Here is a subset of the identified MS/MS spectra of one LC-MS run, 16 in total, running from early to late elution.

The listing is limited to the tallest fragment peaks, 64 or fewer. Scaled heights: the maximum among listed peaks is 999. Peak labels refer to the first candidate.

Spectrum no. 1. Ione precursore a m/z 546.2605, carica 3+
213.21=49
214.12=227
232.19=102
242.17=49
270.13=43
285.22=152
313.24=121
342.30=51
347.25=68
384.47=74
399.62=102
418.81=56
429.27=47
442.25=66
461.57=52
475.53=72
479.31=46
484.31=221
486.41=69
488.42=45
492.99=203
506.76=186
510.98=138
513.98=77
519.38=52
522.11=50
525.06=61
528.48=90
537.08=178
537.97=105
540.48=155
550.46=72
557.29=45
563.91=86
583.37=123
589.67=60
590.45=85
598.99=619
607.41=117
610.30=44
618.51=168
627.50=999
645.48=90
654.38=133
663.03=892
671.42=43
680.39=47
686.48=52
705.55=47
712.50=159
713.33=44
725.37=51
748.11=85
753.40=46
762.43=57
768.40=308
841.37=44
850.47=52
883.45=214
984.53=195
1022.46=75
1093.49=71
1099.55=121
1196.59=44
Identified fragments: 232.19 (y2), 347.25 (y3), 484.31 (y4), 583.37 (y5), 768.40 (y7), 883.45 (y8), 984.53 (y9), 492.99 (y9 2+), 1099.55 (y10), 550.46 (y10 2+), 1196.59 (y11), 598.99 (y11 2+), 399.62 (y11 3+), 627.50 (y12 2+), 663.03 (y13 2+), 712.50 (y14 2+), 748.11 (y15 2+), 214.12 (b3), 313.24 (b4), 618.51 (y12-H2O 2+), 285.22 (a4), 540.48 (precursor-H2O 3+)
Shortlist:
1) AAAVAGPDTDGQVHDGR	confident, 99%

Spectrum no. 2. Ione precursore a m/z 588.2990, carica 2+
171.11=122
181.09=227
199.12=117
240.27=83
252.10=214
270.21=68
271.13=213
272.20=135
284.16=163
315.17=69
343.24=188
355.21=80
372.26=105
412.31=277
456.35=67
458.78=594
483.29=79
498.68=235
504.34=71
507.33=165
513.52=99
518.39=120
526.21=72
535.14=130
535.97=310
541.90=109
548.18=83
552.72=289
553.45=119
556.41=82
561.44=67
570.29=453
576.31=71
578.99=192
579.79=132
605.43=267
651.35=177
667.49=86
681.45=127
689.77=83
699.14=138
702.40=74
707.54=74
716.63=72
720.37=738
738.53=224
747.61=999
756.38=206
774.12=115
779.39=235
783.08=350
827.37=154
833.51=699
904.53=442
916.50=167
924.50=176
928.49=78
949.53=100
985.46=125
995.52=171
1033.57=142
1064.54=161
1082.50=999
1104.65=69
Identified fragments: 518.39 (y6), 605.43 (y7), 720.37 (y8), 833.51 (y9), 904.53 (y10), 1033.57 (y11), 1104.65 (y12), 272.20 (b3), 343.24 (b4), 456.35 (b5), 928.49 (b11), 372.26 (y4-H2O), 702.40 (y8-H2O), 315.17 (a4)
Shortlist:
1) AAEAIDSGAAATK	confident, 99%

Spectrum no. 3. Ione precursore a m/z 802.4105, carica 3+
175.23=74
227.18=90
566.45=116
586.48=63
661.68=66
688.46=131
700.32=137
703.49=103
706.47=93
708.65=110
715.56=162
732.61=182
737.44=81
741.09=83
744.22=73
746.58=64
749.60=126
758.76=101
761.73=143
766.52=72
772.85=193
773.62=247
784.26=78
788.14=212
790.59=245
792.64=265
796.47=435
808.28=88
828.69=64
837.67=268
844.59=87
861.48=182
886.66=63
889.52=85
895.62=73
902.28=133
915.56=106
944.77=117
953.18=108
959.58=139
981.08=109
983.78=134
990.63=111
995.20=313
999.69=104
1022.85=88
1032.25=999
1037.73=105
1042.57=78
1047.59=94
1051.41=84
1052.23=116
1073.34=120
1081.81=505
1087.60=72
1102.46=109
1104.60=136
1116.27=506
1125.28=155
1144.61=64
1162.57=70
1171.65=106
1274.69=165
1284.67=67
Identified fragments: 175.23 (y1), 703.49 (y6), 790.59 (y7), 889.52 (y8), 990.63 (y9), 1104.60 (y10), 1274.69 (y12), 772.85 (y15 2+), 837.67 (y16 2+), 902.28 (y17 2+), 983.78 (y18 2+), 1032.25 (y19 2+), 688.46 (y19 3+), 1081.81 (y20 2+), 861.48 (b7), 566.45 (b10 2+), 708.65 (b13 2+), 895.62 (b17 2+), 959.58 (b18 2+), 995.20 (b19 2+), 1116.27 (b21 2+), 1087.60 (y10-NH3), 828.69 (y16-H2O 2+), 227.18 (b2-NH3), 1171.65 (b11-NH3), 1284.67 (b12-NH3), 886.66 (b17-H2O 2+), 1042.57 (b20-H2O 2+), 796.47 (precursor-H2O 3+)
Shortlist:
1) SRVPYEEGGRGINTVSSQAIER	confident, 99%

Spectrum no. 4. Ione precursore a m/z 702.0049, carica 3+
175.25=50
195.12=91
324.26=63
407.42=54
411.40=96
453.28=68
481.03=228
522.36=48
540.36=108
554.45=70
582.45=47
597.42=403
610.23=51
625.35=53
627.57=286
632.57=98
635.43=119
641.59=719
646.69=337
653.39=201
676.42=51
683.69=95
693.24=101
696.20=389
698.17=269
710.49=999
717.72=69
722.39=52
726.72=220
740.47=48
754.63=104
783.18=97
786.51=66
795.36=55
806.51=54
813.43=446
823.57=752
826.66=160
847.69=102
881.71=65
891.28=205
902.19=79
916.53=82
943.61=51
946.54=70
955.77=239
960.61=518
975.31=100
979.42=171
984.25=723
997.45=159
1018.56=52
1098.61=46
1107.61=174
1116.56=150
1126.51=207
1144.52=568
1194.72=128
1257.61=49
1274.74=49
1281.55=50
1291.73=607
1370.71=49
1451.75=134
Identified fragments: 175.25 (y1), 411.40 (y3), 540.36 (y4), 597.42 (y5), 710.49 (y6), 823.57 (y7), 960.61 (y8), 481.03 (y8 2+), 1107.61 (y9), 554.45 (y9 2+), 1194.72 (y10), 1291.73 (y11), 646.69 (y11 2+), 1451.75 (y12), 726.72 (y12 2+), 826.66 (y14 2+), 891.28 (y15 2+), 955.77 (y16 2+), 984.25 (y17 2+), 195.12 (b2), 324.26 (b3), 453.28 (b4), 653.39 (b6), 813.43 (b7), 407.42 (b7 2+), 997.45 (b9), 1144.52 (b10), 1281.55 (b11), 641.59 (b11 2+), 698.17 (b12 2+), 754.63 (b13 2+), 847.69 (b15 2+), 806.51 (y7-NH3), 943.61 (y8-NH3), 1274.74 (y11-NH3), 946.54 (y16-H2O 2+), 635.43 (b6-H2O), 795.36 (b7-H2O), 979.42 (b9-H2O), 1126.51 (b10-H2O), 632.57 (b11-H2O 2+), 625.35 (a6), 1116.56 (a10), 783.18 (y13 2+ or b14 2+), 696.20 (precursor-H2O 3+)
Shortlist:
1) HGEESLC[+57.0215]PSFHIIGEHVR	confident, 99%

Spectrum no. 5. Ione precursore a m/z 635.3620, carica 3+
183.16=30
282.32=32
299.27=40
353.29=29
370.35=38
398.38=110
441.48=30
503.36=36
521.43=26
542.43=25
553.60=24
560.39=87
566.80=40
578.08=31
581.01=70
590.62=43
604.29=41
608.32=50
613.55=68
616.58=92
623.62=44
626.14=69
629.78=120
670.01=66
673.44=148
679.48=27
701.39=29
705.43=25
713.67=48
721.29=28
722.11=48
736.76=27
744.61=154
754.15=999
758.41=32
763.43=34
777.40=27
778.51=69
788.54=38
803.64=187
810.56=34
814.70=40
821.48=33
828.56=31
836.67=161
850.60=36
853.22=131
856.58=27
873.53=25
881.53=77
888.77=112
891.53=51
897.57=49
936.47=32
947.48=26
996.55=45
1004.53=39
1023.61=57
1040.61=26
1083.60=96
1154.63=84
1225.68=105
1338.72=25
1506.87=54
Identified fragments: 503.36 (y5), 560.39 (y6), 673.44 (y7), 744.61 (y8), 881.53 (y9), 996.55 (y10), 1083.60 (y11), 1154.63 (y12), 578.08 (y12 2+), 1225.68 (y13), 613.55 (y13 2+), 1338.72 (y14), 670.01 (y14 2+), 705.43 (y15 2+), 1506.87 (y16), 754.15 (y16 2+), 803.64 (y17 2+), 853.22 (y18 2+), 888.77 (y19 2+), 299.27 (b3), 398.38 (b4), 679.48 (b7), 821.48 (b9), 1023.61 (b11), 581.01 (b12 2+), 616.58 (b13 2+), 701.39 (b15 2+), 183.16 (b2-NH3), 282.32 (b3-NH3), 891.53 (b10-NH3), 856.58 (b19-H2O 2+), 370.35 (a4), 629.78 (precursor-H2O 3+)
Shortlist:
1) KAVVPAIAASDHALGAVASR	confident, 99%

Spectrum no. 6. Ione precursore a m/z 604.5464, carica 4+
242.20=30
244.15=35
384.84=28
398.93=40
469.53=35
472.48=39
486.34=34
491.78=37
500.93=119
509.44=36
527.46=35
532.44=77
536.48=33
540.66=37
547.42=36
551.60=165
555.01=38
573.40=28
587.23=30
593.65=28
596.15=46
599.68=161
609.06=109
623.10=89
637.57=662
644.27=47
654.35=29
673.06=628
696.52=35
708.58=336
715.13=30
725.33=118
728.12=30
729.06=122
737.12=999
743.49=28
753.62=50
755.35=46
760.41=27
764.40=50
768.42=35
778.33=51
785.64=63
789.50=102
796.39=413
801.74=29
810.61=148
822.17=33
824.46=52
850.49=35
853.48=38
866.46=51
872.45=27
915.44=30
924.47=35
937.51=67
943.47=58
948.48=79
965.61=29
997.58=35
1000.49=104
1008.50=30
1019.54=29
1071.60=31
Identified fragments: 547.42 (y5), 551.60 (y10 2+), 609.06 (y11 2+), 637.57 (y12 2+), 673.06 (y13 2+), 708.58 (y14 2+), 737.12 (y15 2+), 810.61 (y16 2+), 725.33 (b8), 796.39 (b9), 943.47 (b10), 1000.49 (b11), 500.93 (b11 2+), 1071.60 (b12), 244.15 (y2-H2O), 778.33 (b9-H2O)
Shortlist:
1) AGTHAATDAFGAAGDVIRGESTPSR	probable, 90%

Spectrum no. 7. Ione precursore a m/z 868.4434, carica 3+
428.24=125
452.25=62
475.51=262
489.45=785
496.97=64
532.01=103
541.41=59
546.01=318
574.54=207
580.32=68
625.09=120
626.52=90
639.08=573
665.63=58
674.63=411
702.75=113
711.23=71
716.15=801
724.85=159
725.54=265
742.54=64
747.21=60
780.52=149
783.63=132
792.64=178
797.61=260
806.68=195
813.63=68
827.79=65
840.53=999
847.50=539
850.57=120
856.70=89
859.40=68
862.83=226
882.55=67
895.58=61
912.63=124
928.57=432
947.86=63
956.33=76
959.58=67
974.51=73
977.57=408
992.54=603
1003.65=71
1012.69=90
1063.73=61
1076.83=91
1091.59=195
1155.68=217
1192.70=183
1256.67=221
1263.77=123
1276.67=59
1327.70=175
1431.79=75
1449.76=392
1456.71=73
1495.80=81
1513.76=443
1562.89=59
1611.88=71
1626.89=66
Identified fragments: 452.25 (y4), 580.32 (y5), 780.52 (y7), 895.58 (y8), 992.54 (y9), 496.97 (y9 2+), 1155.68 (y10), 1256.67 (y11), 1327.70 (y12), 1456.71 (y13), 1513.76 (y14), 1626.89 (y15), 882.55 (y16 2+), 428.24 (b4), 626.52 (b6), 725.54 (b7), 840.53 (b8), 977.57 (b9), 489.45 (b9 2+), 546.01 (b10 2+), 574.54 (b11 2+), 1276.67 (b12), 639.08 (b12 2+), 674.63 (b13 2+), 724.85 (b14 2+), 1611.88 (b15), 806.68 (b15 2+), 912.63 (b17 2+), 1012.69 (b19 2+), 1076.83 (b20 2+), 974.51 (y9-H2O), 1495.80 (y14-H2O), 959.58 (b9-H2O), 665.63 (b13-H2O 2+), 1431.79 (b14-NH3), 716.15 (b14-H2O 2+), 1003.65 (b19-H2O 2+), 797.61 (b15-H2O 2+ or y22 3+), 862.83 (precursor-H2O 3+)
Shortlist:
1) RGVDVVVDHIGEATYPDSLKSM[+15.9949]AK	confident, 99%

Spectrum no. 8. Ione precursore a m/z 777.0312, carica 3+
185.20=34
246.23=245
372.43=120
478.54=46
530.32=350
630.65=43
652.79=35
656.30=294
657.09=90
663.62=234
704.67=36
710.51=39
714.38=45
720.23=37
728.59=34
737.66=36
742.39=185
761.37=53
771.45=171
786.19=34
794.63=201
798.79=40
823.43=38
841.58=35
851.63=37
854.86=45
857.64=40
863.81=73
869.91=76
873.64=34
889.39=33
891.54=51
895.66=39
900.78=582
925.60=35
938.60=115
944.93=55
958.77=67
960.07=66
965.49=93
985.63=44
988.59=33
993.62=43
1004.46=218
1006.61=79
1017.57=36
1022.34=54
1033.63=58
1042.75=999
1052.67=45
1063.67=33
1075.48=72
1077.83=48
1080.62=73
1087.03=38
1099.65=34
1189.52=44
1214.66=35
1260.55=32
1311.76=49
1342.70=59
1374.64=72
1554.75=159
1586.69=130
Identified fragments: 246.23 (y2), 372.43 (y6 2+), 663.62 (y12 2+), 794.63 (y14 2+), 900.78 (y16 2+), 530.32 (b4), 742.39 (b6), 889.39 (b7), 1004.46 (b8), 1075.48 (b9), 1189.52 (b10), 1260.55 (b11), 1374.64 (b12), 1586.69 (b14), 1042.75 (b18 2+), 938.60 (y8-NH3), 1052.67 (y9-NH3), 891.54 (y16-H2O 2+), 1033.63 (b18-H2O 2+), 714.38 (a6), 771.45 (precursor-H2O 3+)
Shortlist:
1) [+42.0106]-SREDPDFDANANPDLLRDAR	confident, 99%

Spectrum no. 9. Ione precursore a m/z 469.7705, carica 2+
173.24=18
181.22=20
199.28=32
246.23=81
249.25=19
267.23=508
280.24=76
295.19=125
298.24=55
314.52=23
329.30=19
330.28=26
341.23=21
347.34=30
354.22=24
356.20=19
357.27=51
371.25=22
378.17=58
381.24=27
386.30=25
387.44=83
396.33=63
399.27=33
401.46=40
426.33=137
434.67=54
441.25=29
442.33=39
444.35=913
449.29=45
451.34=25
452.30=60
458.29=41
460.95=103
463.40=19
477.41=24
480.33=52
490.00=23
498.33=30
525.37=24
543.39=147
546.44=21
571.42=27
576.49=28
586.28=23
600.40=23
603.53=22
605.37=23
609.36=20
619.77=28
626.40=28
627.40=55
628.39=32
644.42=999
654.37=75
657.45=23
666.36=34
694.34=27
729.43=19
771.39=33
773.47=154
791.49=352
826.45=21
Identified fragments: 246.23 (y2), 347.34 (y3), 444.35 (y4), 543.39 (y5), 644.42 (y6), 791.49 (y7), 295.19 (b2), 329.30 (y3-H2O), 330.28 (y3-NH3), 426.33 (y4-H2O), 525.37 (y5-H2O), 626.40 (y6-H2O), 627.40 (y6-NH3), 773.47 (y7-H2O), 387.44 (y7-H2O 2+), 378.17 (b3-H2O), 267.23 (a2), 460.95 (precursor-H2O 2+)
Shortlist:
1) FFTVPTVK	confident, 99%

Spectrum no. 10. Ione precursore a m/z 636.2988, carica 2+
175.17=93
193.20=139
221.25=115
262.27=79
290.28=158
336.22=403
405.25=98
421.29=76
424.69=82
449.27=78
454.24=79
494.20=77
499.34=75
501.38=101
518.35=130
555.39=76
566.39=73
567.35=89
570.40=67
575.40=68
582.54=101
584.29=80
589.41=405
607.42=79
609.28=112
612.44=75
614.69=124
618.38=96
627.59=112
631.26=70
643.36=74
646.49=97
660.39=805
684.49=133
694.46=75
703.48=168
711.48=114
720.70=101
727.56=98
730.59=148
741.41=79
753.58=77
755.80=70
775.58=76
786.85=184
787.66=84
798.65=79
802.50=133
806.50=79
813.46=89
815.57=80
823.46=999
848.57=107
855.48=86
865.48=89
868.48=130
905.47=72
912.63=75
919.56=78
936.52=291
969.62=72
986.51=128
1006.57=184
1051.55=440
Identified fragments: 175.17 (y1), 290.28 (y2), 405.25 (y3), 518.35 (y4), 589.41 (y5), 660.39 (y6), 823.46 (y7), 936.52 (y8), 1051.55 (y9), 221.25 (b2), 336.22 (b3), 449.27 (b4), 612.44 (b5), 501.38 (y4-NH3), 643.36 (y6-NH3), 806.50 (y7-NH3), 919.56 (y8-NH3), 193.20 (a2), 421.29 (a4), 584.29 (a5), 627.59 (precursor-H2O 2+)
Shortlist:
1) GYDLYAAIDDR	confident, 99%

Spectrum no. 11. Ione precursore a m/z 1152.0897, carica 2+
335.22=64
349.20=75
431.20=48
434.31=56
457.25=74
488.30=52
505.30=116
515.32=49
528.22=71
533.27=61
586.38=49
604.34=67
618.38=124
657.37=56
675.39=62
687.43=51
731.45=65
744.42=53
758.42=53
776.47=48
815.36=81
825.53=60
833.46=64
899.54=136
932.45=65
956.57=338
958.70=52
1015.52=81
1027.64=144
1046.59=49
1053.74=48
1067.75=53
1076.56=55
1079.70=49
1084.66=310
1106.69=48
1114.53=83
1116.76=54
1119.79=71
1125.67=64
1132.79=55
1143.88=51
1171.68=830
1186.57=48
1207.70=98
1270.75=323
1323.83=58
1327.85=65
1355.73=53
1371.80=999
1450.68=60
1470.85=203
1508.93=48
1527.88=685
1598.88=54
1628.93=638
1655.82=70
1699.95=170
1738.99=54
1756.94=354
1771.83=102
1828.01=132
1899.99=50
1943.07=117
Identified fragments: 335.22 (y2), 434.31 (y3), 505.30 (y4), 618.38 (y5), 731.45 (y6), 899.54 (y8), 956.57 (y9), 1027.64 (y10), 1084.66 (y11), 1171.68 (y12), 1270.75 (y13), 1371.80 (y14), 1470.85 (y15), 1527.88 (y16), 1628.93 (y17), 1699.95 (y18), 1756.94 (y19), 1828.01 (y20), 1943.07 (y21), 1116.76 (y24 2+), 604.34 (b7), 675.39 (b8), 776.47 (b9), 833.46 (b10), 932.45 (b11), 488.30 (y4-NH3), 1067.75 (y11-NH3), 1738.99 (y19-H2O), 657.37 (b8-H2O), 758.42 (b9-H2O), 815.36 (b10-H2O), 1015.52 (b12-H2O), 1114.53 (b13-H2O)
Shortlist:
1) AAAFDAGATGVTVSGAGPAILAVC[+57.0215]R	confident, 99%

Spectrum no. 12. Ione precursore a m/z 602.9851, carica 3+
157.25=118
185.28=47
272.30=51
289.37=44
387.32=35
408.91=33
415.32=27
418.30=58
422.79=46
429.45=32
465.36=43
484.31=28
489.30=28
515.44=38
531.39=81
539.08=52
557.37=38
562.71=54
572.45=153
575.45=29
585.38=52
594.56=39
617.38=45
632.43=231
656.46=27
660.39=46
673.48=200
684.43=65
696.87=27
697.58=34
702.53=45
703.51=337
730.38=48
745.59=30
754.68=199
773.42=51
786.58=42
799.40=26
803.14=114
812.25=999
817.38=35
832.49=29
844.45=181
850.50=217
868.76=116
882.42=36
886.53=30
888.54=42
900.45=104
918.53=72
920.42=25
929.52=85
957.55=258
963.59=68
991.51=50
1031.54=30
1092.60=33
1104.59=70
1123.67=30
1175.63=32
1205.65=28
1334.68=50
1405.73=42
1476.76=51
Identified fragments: 289.37 (y3), 418.30 (y4), 531.39 (y5), 632.43 (y6), 703.51 (y7), 850.50 (y8), 963.59 (y9), 1123.67 (y10), 696.87 (y12 2+), 754.68 (y13 2+), 812.25 (y14 2+), 868.76 (y15 2+), 185.28 (b2), 415.32 (b4), 684.43 (b6), 844.45 (b7), 422.79 (b7 2+), 957.55 (b8), 1104.59 (b9), 1175.63 (b10), 832.49 (y8-H2O), 803.14 (y14-H2O 2+), 157.25 (a2), 656.46 (a6), 929.52 (a8)
Shortlist:
1) ALDDRIC[+57.0215]LFATLEAAK	confident, 99%

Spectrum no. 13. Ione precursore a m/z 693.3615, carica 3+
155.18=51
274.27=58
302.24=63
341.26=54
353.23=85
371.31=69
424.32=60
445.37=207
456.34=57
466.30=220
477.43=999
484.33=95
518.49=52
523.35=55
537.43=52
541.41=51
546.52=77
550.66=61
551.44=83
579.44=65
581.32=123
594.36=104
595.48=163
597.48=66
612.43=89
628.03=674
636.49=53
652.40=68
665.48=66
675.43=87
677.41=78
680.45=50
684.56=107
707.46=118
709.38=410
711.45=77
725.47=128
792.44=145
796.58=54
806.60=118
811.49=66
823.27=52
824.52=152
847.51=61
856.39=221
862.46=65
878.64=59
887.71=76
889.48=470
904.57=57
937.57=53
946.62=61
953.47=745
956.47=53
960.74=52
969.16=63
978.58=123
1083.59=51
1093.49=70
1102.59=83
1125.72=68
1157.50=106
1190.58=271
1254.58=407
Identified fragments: 466.30 (y3), 581.32 (y4), 652.40 (y5), 709.38 (y6), 856.39 (y7), 953.47 (y8), 477.43 (y8 2+), 1157.50 (y10), 1254.58 (y11), 628.03 (y11 2+), 677.41 (y12 2+), 847.51 (y16 2+), 484.33 (b5), 597.48 (b6), 725.47 (b8), 824.52 (b9), 978.58 (b11), 1125.72 (b12), 636.49 (b7-H2O), 707.46 (b8-H2O), 806.60 (b9-H2O), 456.34 (a5), 796.58 (a9)
Shortlist:
1) IGLTVLGAVPGFPM[+15.9949]GADQYR	confident, 99%

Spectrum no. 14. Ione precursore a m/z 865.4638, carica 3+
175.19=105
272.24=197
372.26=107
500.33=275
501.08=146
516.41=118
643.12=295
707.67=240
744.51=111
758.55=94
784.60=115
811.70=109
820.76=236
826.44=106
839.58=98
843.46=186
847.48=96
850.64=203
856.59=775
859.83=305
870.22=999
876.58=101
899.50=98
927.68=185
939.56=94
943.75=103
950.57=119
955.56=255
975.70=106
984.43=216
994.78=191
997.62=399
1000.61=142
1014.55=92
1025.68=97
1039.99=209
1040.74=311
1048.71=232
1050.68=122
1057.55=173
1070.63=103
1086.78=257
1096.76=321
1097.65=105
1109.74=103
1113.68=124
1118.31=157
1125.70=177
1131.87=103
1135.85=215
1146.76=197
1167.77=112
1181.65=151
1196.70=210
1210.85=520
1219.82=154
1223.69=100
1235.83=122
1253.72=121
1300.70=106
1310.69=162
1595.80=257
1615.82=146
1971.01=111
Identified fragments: 175.19 (y1), 516.41 (y4), 744.51 (y6), 843.46 (y7), 500.33 (y8 2+), 643.12 (y11 2+), 707.67 (y12 2+), 820.76 (y14 2+), 870.22 (y15 2+), 927.68 (y16 2+), 984.43 (y17 2+), 1048.71 (y18 2+), 784.60 (y20 3+), 856.59 (b8), 955.56 (b9), 1181.65 (b11), 1310.69 (b12), 1595.80 (b15), 876.58 (b16 2+), 975.70 (b18 2+), 1096.76 (b20 2+), 1210.85 (b22 2+), 826.44 (y7-NH3), 1196.70 (y10-NH3), 839.58 (b8-NH3), 859.83 (precursor-H2O 3+)
Shortlist:
1) AATVRELDVPEEAVDRVVELVER	confident, 99%

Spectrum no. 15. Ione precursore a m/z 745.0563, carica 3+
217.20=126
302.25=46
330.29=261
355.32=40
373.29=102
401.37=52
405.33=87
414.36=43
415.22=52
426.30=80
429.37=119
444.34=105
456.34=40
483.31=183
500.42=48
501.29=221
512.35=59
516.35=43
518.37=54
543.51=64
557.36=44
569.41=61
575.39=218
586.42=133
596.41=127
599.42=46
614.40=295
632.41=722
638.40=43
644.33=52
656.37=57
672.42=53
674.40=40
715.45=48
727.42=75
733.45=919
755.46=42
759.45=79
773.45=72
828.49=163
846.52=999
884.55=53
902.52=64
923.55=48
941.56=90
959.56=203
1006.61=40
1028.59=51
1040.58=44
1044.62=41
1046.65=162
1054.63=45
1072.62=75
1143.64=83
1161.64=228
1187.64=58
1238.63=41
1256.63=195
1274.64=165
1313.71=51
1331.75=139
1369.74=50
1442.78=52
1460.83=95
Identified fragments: 405.33 (y3), 518.37 (y4), 575.39 (y5), 632.41 (y6), 733.45 (y7), 846.52 (y8), 1046.65 (y10), 1161.64 (y11), 1331.75 (y13), 1460.83 (y14), 217.20 (b2), 330.29 (b3), 429.37 (b4), 516.35 (b5), 674.40 (b7), 773.45 (b8), 902.52 (b9), 1072.62 (b11), 1187.64 (b12), 1274.64 (b13), 500.42 (y4-H2O), 501.29 (y4-NH3), 557.36 (y5-H2O), 614.40 (y6-H2O), 715.45 (y7-H2O), 828.49 (y8-H2O), 1028.59 (y10-H2O), 1143.64 (y11-H2O), 1442.78 (y14-H2O), 599.42 (b6-H2O), 656.37 (b7-H2O), 755.46 (b8-H2O), 884.55 (b9-H2O), 1054.63 (b11-H2O), 1256.63 (b13-H2O), 1369.74 (b14-H2O), 302.25 (a3), 941.56 (b10-H2O or y9-H2O), 959.56 (b10 or y9)
Shortlist:
1) SELVSTGVEGLDSILTGGITER	confident, 99%

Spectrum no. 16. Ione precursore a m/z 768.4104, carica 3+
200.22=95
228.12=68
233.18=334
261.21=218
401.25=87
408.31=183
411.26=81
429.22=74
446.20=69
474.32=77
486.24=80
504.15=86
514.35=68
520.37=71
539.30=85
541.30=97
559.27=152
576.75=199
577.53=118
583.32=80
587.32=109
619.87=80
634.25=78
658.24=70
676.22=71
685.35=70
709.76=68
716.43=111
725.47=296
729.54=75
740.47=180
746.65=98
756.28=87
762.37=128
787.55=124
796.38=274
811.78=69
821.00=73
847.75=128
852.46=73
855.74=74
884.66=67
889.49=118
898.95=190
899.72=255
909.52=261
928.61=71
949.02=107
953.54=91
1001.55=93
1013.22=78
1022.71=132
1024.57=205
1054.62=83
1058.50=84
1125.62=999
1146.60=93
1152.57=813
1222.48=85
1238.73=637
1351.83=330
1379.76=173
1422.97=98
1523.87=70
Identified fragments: 411.26 (y3), 539.30 (y4), 725.47 (y5), 796.38 (y6), 909.52 (y7), 1024.57 (y8), 1125.62 (y9), 1238.73 (y10), 619.87 (y10 2+), 1351.83 (y11), 1422.97 (y12), 1523.87 (y13), 855.74 (y15 2+), 898.95 (y16 2+), 261.21 (b2), 408.31 (b3), 1013.22 (y18-H2O 2+), 233.18 (a2)
Shortlist:
1) FLFVSADTALITDLAWQVHR	confident, 99%

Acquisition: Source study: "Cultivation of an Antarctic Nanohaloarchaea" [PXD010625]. Sample details: run type: fraction series; organism: Candidatus Nanohaloarchaeum antarcticus with Halorubrum lacusprofundi (enrichment co-culture); material: cells (whole cell protein extract); extract: SDS-PAGE gel slice, in-gel trypsin digest; fraction: gel slice below 52 kDa. The digestion used trypsin. These spectra were measured on Orbitrap Fusion Lumos. Fragment tolerance: 0.5 m/z.